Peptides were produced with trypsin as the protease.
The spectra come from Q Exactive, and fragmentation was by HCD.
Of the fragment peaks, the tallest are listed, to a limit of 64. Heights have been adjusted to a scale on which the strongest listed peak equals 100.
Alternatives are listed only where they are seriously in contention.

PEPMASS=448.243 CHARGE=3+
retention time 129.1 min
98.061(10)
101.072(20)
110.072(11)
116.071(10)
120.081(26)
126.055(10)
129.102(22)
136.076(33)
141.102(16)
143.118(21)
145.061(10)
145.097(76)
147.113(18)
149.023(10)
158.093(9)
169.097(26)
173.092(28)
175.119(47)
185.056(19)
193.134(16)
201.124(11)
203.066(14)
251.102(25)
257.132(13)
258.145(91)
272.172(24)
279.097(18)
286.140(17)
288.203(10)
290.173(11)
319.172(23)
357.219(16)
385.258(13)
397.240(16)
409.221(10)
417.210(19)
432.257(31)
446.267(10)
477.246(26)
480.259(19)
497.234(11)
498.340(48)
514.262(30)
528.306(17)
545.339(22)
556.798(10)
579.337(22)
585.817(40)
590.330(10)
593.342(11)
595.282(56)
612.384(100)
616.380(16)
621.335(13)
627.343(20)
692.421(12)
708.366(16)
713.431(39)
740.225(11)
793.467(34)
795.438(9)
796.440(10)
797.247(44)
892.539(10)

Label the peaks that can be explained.
175.119: y1, 272.172: y2, 385.258: y3, 193.134: y3^2, 579.337: y4, 290.173: y4^2, 692.421: y5, 793.467: y6, 397.240: y6^2, 892.539: y7, 528.306: y8^2, 585.817: y9^2, 621.335: y10^2, 173.092: b2, 158.093: y1-17, 145.097: a2, 409.221: int. TLH[+57.0215], 110.072: imm. H, 136.076: imm. Y

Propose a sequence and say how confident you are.
TADYVTLH[+57.0215]IPR
Estimated confidence: high